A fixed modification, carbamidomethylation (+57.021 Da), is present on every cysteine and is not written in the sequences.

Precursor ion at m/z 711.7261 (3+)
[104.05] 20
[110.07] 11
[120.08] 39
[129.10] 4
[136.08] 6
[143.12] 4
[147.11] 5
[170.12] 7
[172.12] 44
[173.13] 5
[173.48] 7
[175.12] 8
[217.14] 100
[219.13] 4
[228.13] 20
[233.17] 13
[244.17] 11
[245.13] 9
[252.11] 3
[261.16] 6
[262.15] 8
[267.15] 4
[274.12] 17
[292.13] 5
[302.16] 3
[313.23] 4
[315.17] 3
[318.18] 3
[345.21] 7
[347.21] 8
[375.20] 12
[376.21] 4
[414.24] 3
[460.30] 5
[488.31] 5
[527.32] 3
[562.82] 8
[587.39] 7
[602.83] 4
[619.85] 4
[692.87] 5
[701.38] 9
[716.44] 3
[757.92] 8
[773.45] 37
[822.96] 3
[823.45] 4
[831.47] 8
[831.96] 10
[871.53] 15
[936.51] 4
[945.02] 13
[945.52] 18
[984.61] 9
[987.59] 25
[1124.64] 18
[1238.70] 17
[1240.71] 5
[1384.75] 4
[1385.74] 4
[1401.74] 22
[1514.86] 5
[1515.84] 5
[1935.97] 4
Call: MIGGLFIYNHK(hib)GEVLISR (good)
Elemental formula: C98H157N25O26S; Calculated mass: 2132.1452 Da; Error: +5.3 ppm; Backbone bonds with an ion: 14 of 17; Organism: Mus musculus; Observed mass: 2132.156 Da; Stretches of unproven order: M1-I2, G4-L5
Annotation: imm(M) = 104.05 | imm(H) = 110.07 | imm(F) = 120.08 | imm(Y) = 136.08 | y1 = 175.12 | a2 = 217.14 | internal IGG = 228.13 | internal LF-CO = 233.17 | b2 = 245.13 | internal NH = 252.11 | internal LF = 261.16 | y2 = 262.15 | b3 = 302.16 | internal GLF = 318.18 | y4 = 488.31 | y9++ = 562.82 | y5 = 587.39 | y10++ = 619.85 | y11-NH3++ = 692.87 | y11++ = 701.38 | y6 = 716.44 | y12++ = 757.92 | y7 = 773.45 | y13-NH3++ = 822.96 | y13-NH3++ M+1 = 823.45 | y13++ = 831.47 | y13++ M+1 = 831.96 | b16++ = 936.51 | y16++ = 945.02 | y16++ M+1 = 945.52 | y8 = 987.59 | y9 = 1124.64 | y10 = 1238.70 | y11-NH3 = 1384.75 | y11-NH3 M+1 = 1385.74 | y11 = 1401.74 | y12 = 1514.86

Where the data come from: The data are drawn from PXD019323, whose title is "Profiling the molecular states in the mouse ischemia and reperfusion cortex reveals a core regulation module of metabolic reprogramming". The sample was prepared from Mus musculus. Digest: trypsin. Spectra from Q Exactive Plus, fragmentation method HCD.